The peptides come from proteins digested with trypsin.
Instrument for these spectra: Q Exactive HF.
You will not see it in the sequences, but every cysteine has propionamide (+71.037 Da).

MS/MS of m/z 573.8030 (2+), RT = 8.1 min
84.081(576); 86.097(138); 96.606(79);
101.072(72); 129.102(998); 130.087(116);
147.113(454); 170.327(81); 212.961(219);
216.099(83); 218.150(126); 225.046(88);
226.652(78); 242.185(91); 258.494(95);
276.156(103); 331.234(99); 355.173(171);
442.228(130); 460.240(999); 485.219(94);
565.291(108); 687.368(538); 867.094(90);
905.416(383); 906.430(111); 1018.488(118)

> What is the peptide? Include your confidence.
KISKDDPSEK
Confidence in the match: 99%

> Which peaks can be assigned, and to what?
| m/z | ion |
|---|---|
| 147.11 | y(1) |
| 276.16 | y(2) |
| 460.24 | y(4) |
| 905.42 | y(8) |
| 242.19 | b(2) |
| 687.37 | b(6) |
| 129.10 | y(1)-H2O |
| 130.09 | y(1)-NH3 |
| 442.23 | y(4)-H2O |
| 565.29 | precursor-NH3^2 |
| 84.08 | immonium K-NH3 |
| 86.10 | immonium L/I |

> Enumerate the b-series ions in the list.
b2 and b6.